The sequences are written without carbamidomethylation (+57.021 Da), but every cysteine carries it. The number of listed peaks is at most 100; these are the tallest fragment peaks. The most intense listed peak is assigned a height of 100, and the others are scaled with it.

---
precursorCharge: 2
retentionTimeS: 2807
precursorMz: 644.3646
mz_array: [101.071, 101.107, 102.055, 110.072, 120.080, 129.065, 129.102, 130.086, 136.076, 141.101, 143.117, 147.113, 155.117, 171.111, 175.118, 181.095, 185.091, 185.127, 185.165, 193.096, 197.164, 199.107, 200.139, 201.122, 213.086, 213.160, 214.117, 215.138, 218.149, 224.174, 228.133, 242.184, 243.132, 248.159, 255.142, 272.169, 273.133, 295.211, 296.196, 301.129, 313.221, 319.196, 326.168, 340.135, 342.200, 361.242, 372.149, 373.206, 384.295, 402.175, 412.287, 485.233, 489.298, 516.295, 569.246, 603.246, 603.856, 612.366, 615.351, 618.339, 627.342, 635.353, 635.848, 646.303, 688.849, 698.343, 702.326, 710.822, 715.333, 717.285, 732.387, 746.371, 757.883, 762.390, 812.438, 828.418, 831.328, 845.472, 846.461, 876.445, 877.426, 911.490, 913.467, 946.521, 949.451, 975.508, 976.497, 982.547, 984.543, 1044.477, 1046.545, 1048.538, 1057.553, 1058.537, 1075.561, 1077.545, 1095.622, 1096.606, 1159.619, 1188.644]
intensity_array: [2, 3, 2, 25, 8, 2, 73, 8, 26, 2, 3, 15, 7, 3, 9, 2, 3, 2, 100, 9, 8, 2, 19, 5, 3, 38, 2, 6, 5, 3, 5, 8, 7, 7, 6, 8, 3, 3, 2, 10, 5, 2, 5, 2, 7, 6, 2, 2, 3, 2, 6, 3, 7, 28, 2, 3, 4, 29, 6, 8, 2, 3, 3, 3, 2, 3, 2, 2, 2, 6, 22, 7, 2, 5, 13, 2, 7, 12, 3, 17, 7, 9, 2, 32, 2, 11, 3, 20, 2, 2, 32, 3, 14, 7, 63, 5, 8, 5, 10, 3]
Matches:
* VIETLNEQLTK - 99%
Mods: none
Error: +5.0 ppm
Bond coverage: 10 of 10
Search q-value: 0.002
Taxon: Nasonia vitripennis
Precursor neutral mass: 1286.715 Da
Residues whose order the peaks leave open: none
Peaks accounted for: 147.113 [y1 +K], 248.159 [y2 +T], 361.242 [y3 +L], 489.298 [y4 +Q], 618.339 [y5 +E], 732.387 [y6 +N], 845.472 [y7 +L], 946.521 [y8 +T], 1075.561 [y9 +E], 1188.644 [y10 +I], 213.160 [b2 +VI], 342.200 [b3 +E], 129.102 [y1-H2O], 130.086 [y1-NH3], 1057.553 [y9-H2O], 1058.537 [y9-NH3], 185.165 [a2], 635.353 [p-H2O++], 635.848 [p-NH3++], 372.149 [int NEQ], 485.233 [int LNEQ], 101.071 [Imm-Q], 101.107 [Imm-K], 102.055 [Imm-E]

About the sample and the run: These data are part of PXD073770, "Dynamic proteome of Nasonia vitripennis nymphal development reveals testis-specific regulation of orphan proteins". Sample species: Nasonia vitripennis. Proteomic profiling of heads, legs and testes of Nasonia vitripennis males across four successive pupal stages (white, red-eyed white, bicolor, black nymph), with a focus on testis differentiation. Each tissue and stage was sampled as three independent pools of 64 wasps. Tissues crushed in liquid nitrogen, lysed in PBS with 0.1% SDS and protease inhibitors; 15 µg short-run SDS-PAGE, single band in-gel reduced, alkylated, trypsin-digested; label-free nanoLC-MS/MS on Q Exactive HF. Cleaved with trypsin. These spectra were measured on Q Exactive HF.